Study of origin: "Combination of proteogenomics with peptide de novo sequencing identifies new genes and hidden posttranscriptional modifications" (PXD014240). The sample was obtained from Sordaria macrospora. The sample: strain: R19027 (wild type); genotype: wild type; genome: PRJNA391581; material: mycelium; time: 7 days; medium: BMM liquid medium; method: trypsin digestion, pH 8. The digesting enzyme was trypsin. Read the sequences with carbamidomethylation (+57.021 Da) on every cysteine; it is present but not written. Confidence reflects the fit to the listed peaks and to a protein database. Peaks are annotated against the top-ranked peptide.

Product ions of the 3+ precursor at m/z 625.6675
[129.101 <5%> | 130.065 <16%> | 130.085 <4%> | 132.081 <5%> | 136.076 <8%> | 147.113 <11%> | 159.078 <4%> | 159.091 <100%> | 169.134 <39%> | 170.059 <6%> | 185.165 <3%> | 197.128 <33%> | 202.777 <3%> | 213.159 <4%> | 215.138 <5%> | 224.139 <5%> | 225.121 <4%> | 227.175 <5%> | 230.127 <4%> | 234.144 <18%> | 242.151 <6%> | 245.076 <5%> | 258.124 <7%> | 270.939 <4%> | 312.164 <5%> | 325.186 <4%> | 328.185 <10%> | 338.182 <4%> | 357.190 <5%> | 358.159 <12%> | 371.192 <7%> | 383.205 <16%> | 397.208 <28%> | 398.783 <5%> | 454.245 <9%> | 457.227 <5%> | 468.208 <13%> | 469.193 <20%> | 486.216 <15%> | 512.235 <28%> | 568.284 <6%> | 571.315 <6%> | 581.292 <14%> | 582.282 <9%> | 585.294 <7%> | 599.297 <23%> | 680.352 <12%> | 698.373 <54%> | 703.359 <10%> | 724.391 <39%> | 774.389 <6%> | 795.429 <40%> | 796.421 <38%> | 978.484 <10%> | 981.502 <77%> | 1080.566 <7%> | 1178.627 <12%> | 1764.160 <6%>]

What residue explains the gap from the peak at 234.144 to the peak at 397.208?
The two peaks differ by 163.064; this matches tyrosine (Y), residue mass 163.063.

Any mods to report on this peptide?
The answer is no.

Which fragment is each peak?
| m/z | ion |
|---|---|
| 147.113 | y1 +K |
| 234.144 | y2 +S |
| 397.208 | y3 +Y |
| 512.235 | y4 +D |
| 724.391 | y6 +VL |
| 981.502 | y8 +WA |
| 242.151 | b2 +QL |
| 371.192 | b3 +E |
| 486.216 | b4 +D |
| 599.297 | b5 +L |
| 698.373 | b6 +V |
| 795.429 | b7 +P |
| 1080.566 | b9 +VW |
| 129.101 | y1-H2O |
| 130.085 | y1-NH3 |
| 224.139 | b2-H2O |
| 225.121 | b2-NH3 |
| 468.208 | b4-H2O |
| 469.193 | b4-NH3 |
| 581.292 | b5-H2O |
| 582.282 | b5-NH3 |
| 169.134 | internal VP-CO |
| 185.165 | internal LV-CO |
| 197.128 | internal VP |
| 213.159 | internal LV |
| 230.127 | internal WA-CO |
| 245.076 | internal ED |
| 258.124 | internal WA |
| 328.185 | internal DLV |
| 357.190 | internal VWA |
| 358.159 | internal LED |
| 383.205 | internal PVW |
| 454.245 | internal PVWA |
| 457.227 | internal EDLV |
| 136.076 | Imm-Y |
| 159.091 | Imm-W |

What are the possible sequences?
  QLEDLVPVWAVLDYSK: 0.99